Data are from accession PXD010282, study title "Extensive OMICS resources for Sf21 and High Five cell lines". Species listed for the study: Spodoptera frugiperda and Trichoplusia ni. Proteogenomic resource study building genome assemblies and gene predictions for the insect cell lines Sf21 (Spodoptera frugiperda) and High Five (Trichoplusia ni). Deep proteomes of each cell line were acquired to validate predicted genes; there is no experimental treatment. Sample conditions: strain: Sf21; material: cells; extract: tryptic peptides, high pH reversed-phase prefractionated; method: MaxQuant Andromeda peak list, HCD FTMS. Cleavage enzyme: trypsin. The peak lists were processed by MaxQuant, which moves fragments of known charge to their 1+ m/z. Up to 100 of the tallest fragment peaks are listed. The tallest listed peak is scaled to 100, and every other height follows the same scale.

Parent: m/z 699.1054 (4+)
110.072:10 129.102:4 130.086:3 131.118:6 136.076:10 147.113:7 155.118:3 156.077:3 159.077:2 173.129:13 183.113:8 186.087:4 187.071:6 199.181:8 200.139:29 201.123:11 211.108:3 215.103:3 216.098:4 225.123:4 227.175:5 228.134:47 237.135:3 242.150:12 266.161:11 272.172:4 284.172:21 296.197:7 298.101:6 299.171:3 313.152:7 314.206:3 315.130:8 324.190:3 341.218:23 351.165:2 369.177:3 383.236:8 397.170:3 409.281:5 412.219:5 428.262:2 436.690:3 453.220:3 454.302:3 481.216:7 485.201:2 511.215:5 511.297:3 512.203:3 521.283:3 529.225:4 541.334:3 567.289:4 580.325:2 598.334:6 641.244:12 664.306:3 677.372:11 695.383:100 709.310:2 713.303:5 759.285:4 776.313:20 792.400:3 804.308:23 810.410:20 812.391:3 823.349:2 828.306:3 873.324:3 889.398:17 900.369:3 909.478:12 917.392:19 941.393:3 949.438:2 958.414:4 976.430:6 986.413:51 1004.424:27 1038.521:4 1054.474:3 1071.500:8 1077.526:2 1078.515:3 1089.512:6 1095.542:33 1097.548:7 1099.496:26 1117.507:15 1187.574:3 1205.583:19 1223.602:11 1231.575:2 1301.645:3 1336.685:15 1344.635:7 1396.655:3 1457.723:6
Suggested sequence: TNQHC[+57.0215]YISILNIIQGEVDPSQVHK (prob. 99%)
Elemental formula: C121H193N35O39S; Calculated mass: 2792.3916 Da; Explained intensity: 85%; Backbone bonds with an ion: 20 of 23; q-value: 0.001; Order taken from the database: T1-N2, Q3-H4, L10-N11
Peak assignments: 695.383 (y(6)), 986.413 (b(8)-H2O), 228.134 (LN internal), 1095.542 (y(10)), 200.139 (LN-CO internal), 1004.424 (b(8)), 1099.496 (b(9)-H2O), 341.218 (ILN internal), 804.308 (b(6)), 284.172 (y(2)), 776.313 (a(6)), 810.410 (y(7)), 917.392 (b(7)), 1205.583 (y(11)-H2O), 889.398 (a(7)), 1117.507 (b(9)), 1336.685 (y(12)), 173.129 (IS-CO internal), 242.150 (IQ internal), 909.478 (y(8)), 641.244 (b(5)), 677.372 (y(6)-H2O), 201.123 (IS internal), 266.161 (y(2)-H2O), 1223.602 (y(11)), 110.072 (immonium H), 136.076 (immonium Y), 199.181 (IL-CO internal), 183.113 (IS-H2O internal), 315.130 (QGE internal), 383.236 (y(3)), 1344.635 (b(11)), 481.216 (b(4)), 296.197 (ISI-H2O internal), 313.152 (PSQ internal), 147.113 (y(1)), 1089.512 (a(9)), 187.071 (GE internal), 976.430 (a(8)), 1457.723 (b(12)), 598.334 (y(5)), 412.219 (PSQV internal), 227.175 (IL internal), 186.087 (QG internal), 1038.521 (y(9)), 216.098 (b(2)), 129.102 (y(1)-H2O), 130.086 (y(1)-NH3), 237.135 (VH internal), 900.369 (b(7)-NH3), 299.171 (IQG internal), 664.306 (b(11)-NH3^2), 453.220 (a(4)), 511.297 (y(4)), 215.103 (VD internal), 792.400 (y(7)-H2O), 454.302 (ILNI internal), 1078.515 (y(10)-NH3), 314.206 (ISI internal), 159.077 (GE-CO internal), 580.325 (y(5)-H2O), 1077.526 (y(10)-H2O)